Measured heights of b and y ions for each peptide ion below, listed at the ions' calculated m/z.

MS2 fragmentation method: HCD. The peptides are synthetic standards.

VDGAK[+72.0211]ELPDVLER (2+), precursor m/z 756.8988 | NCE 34
<pre>
[175.1190,20] = y1
[215.1026,9] = b2
[272.1241,20] = b3
[304.1616,5] = y2
[343.1612,4] = b4
[417.2456,7] = y3
[421.2425,1] = y7^2
[516.3140,27] = y4
[543.2773,3] = b5
[585.8219,2] = y9^2
[631.3409,6] = y5
[672.3199,3] = b6
[728.3937,100] = y6
[841.4778,50] = y7
[970.5204,64] = y8
[1170.6365,33] = y9
[1241.6736,3] = y10
[1298.6951,8] = y11
[1413.7220,3] = y12
</pre>

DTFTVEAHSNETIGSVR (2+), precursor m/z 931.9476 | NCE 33
<pre>
[175.1190,49] = y1
[217.0819,29] = b2
[274.1874,27] = y2
[364.1503,21] = b3
[418.2408,29] = y4
[465.1980,32] = b4
[531.3250,9] = y5
[550.2782,34] = y10^2
[585.7968,10] = y11^2
[632.3726,30] = y6
[650.3180,9] = y12^2
[750.3761,20] = y14^2
[761.4152,17] = y7
[823.9103,9] = y15^2
[874.4341,9] = y16^2
[875.4581,36] = y8
[901.4050,13] = b8
[962.4902,97] = y9
[1099.5491,99] = y10
[1170.5862,84] = y11
[1231.5226,8] = b11
[1299.6288,100] = y12
[1398.6971,43] = y13
[1499.7449,21] = y14
</pre>

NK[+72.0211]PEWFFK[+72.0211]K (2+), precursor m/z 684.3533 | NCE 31
<pre>
[147.1128,17] = y1
[315.1663,99] = b2
[347.2289,23] = y2
[412.2191,5] = b3
[414.2262,3] = y5^2
[478.7475,1] = y6^2
[494.2973,17] = y3
[511.2425,1] = b7^2
[527.2739,19] = y7^2
[627.3319,11] = y8^2
[641.3657,27] = y4
[727.3409,1] = b5
[827.4450,25] = y5
[956.4876,8] = y6
[1053.5404,100] = y7
[1253.6565,1] = y8
</pre>

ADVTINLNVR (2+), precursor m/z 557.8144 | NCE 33
<pre>
[175.1190,14] = y1
[187.0713,18] = b2
[274.1874,3] = y2
[286.1397,11] = b3
[364.7243,1] = y6^2
[387.1874,12] = b4
[388.2303,9] = y3
[500.2715,1] = b5
[501.3144,15] = y4
[615.3573,83] = y5
[728.4413,60] = y6
[829.4890,100] = y7
[928.5574,14] = y8
[1043.5844,3] = y9
</pre>

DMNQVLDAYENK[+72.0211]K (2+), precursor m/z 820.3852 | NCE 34
<pre>
[147.1128,8] = y1
[247.0747,29] = b2
[347.2289,32] = y2
[361.1176,29] = b3
[461.2718,35] = y3
[489.1762,35] = b4
[588.2446,15] = b5
[590.3144,27] = y4
[701.3287,2] = b6
[753.3777,30] = y5
[824.4149,40] = y6
[939.4418,60] = y7
[1052.5259,100] = y8
[1151.5942,37] = y9
[1279.6528,4] = y10
[1393.6958,4] = y11
</pre>

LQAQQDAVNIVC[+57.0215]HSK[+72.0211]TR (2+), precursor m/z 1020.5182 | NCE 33
<pre>
[175.1190,97] = y1
[242.1499,100] = b2
[313.1870,40] = b3
[441.2456,16] = b4
[476.2827,16] = y3
[563.3148,42] = y4
[569.3042,11] = b5
[684.3311,14] = b6
[700.3737,53] = y5
[755.3682,18] = b7
[1180.6321,23] = b11
</pre>

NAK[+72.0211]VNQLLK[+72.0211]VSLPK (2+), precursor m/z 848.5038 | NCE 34
<pre>
[147.1128,11] = y1
[186.0873,6] = b2
[244.1656,53] = y2
[357.2496,7] = y3
[386.2034,100] = b3
[444.2816,24] = y4
[485.2718,8] = b4
[543.3501,15] = y5
[670.3826,13] = b11^2
[727.3734,2] = b6
[743.4662,16] = y6
[840.4574,3] = b7
[856.5502,17] = y7
[953.5414,2] = b8
[969.6343,13] = y8
[1097.6929,7] = y9
[1211.7358,43] = y10
[1310.8042,29] = y11
[1510.9203,5] = y12
</pre>

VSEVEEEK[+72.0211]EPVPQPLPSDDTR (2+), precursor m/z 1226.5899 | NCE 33
<pre>
[175.1190,6] = y1
[276.1666,32] = y2
[316.1503,14] = b3
[391.1936,8] = y3
[415.2187,5] = b4
[690.3053,49] = y6
[802.3465,8] = b7
[900.4421,38] = y8
[1002.4626,6] = b8
[1125.5535,100] = y10
[1321.6747,63] = y12
[1450.7173,15] = y13
</pre>